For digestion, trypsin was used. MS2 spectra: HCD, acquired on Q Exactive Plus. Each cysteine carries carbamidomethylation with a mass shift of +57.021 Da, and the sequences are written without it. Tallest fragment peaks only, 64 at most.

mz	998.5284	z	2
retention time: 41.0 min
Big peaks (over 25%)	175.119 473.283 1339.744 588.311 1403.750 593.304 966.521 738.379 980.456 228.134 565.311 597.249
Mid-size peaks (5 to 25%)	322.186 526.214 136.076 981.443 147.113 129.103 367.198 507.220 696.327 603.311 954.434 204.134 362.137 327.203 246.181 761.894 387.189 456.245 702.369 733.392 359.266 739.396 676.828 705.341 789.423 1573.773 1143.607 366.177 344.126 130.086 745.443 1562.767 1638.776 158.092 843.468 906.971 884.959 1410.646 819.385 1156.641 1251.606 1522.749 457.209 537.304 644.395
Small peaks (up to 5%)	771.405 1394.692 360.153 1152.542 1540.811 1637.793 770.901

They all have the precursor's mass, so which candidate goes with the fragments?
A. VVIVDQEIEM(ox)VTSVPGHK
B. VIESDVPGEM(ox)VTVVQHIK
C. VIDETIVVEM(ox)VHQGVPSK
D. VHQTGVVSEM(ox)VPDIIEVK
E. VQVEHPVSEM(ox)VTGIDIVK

Answer E: VQVEHPVSEM(ox)VTGIDIVK. The b and y ions that match come to 2 for A, 1 for B, 1 for C, 2 for D and 23 for E.

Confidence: 90%
Fragment annotation: y1-H2O+ 129.10 | y1-NH3+ 130.09 | y1+ 147.11 | b2+ 228.13 | y2+ 246.18 | b3+ 327.20 | y3+ 359.27 | int. VEH 366.18 | int. TGID 387.19 | b4+ 456.25 | a5+ 565.31 | b5+ 593.30 | y6+ 644.40 | b12++ 676.83 | b13-H2O++ 696.33 | y13++ 702.37 | b13++ 705.34 | y7+ 745.44 | b14++ 761.89 | y14++ 770.90 | b7-H2O+ 771.41 | b7+ 789.42 | b15++ 819.39 | y16++ 884.96 | prec-CH4SO++ 966.52 | b10+ 1152.54 | b11+ 1251.61 | y13-CH4SO+ 1339.74 | y13+ 1403.75 | b14+ 1522.75 | y14+ 1540.81 | b15+ 1637.79